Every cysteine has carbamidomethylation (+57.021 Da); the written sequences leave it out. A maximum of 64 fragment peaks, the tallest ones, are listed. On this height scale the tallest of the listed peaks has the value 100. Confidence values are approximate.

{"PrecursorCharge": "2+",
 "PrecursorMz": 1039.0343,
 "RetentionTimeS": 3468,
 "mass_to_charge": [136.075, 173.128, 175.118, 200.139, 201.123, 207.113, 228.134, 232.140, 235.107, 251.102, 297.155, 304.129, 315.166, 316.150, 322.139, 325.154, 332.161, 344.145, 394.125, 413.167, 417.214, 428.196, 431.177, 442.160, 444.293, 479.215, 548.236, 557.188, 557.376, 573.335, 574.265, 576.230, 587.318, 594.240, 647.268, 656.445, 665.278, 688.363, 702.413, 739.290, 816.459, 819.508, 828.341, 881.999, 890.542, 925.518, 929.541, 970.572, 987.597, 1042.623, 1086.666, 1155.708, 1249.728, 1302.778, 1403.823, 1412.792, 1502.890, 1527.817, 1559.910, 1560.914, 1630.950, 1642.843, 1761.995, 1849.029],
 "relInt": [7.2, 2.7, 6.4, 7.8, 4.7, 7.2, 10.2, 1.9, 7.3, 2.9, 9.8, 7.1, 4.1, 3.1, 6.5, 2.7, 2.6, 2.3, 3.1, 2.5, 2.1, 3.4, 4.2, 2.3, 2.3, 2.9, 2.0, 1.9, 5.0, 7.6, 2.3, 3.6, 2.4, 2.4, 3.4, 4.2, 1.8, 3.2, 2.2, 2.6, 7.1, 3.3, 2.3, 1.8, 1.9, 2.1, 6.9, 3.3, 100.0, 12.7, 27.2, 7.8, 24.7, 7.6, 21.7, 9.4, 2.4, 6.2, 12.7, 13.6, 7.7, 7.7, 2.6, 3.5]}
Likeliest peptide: AYSLDDYYVPAYVGVLIR
Probability: 0.99
Mods: none
Elemental formula: C99H145N21O28
Calculated mass: 2076.0568 Da
Precursor mass error: -1.3 ppm
Explained intensity: 61%
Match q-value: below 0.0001
Order not shown by the fragments: A1-Y2, G14-I17
Labelled peaks: 136.08 (immonium Y), 173.13 (int. SL-CO), 175.12 (y1), 201.12 (int. SL), 207.11 (a2), 235.11 (b2), 251.10 (int. YS), 304.13 (b3-H2O), 316.15 (int. SLD), 322.14 (b3), 332.16 (int. PAY), 344.15 (int. LDD), 394.13 (int. DDY), 417.21 (b4-H2O), 431.18 (int. SLDD), 442.16 (int. DYY), 479.22 (int. YSLD), 557.19 (int. DDYY), 557.38 (y5), 587.32 (int. PAYVGV), 647.27 (b6-H2O), 656.45 (y6), 665.28 (b6), 819.51 (y7), 828.34 (b7), 890.54 (y8), 970.57 (y9-NH3), 987.60 (y9), 1086.67 (y10), 1249.73 (y11), 1412.79 (y12), 1527.82 (y13), 1642.84 (y14)
Likely co-fragmented peptide: NLSMAGVTFIIIKDEVLGR/2 at m/z 1038.58, with 228.13 (b2), 232.14 (y2), 315.17 (b3), 444.29 (y4), 573.34 (y5), 574.27 (b6), 688.36 (y6), 816.46 (y7), 929.54 (y8), 1042.62 (y9), 1155.71 (y10), 1302.78 (y11), 1403.82 (y12), 1502.89 (y13), 1559.91 (y14), 1630.95 (y15), 1762.00 (y16), 1849.03 (y17)

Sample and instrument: The sample comes from Prevotella intermedia ATCC 25611 = DSM 20706. The sample: strain: ATCC 25611. The protease here was trypsin. Measurements were performed with Orbitrap Fusion Lumos as the instrument.